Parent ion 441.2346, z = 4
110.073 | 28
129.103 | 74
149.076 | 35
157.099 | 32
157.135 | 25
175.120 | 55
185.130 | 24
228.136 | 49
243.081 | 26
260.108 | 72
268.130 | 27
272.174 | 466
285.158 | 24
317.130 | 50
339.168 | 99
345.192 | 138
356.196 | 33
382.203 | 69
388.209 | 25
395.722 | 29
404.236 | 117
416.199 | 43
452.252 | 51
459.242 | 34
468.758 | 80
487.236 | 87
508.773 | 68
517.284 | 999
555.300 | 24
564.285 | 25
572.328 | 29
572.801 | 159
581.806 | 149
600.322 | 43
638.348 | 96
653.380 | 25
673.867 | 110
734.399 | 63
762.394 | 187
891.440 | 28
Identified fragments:
- y1, 175.12
- y2, 272.17
- y6^2, 404.24
- y7^2, 468.76
- y8^2, 517.28
- y8^3, 345.19
- y9^2, 581.81
- y9^3, 388.21
- y10^2, 638.35
- y11^2, 673.87
- b2, 260.11
- b3, 317.13
- b4, 416.20
- b5, 487.24
- b6, 600.32
- y5-17, 653.38
- y6-17^2, 395.72
- y8-17^2, 508.77
- y9-18^2, 572.80
- b2-17, 243.08
- a5, 459.24
- a6, 572.33
- int(GV-28), 129.10
- int(GV), 157.10
- int(AL-28), 157.14
- int(AL), 185.13
- int(GVA), 228.14
- int(QGV), 285.16
- int(QGVA), 356.20
- int(PEHIRE), 762.39
- immonium H, 110.07
Best match: MQGVALEPEHIREPR, very high
Mods: none
Error: +5.7 ppm
From protein: Ethanolamine kinase 2 (ETNK2, Q9NVF9)
Species: Homo sapiens
Observed mass: 1760.909 Da
Order taken from the database: M1-Q2, H10-E13

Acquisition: The sample is from Homo sapiens. MS2 fragmentation method: HCD.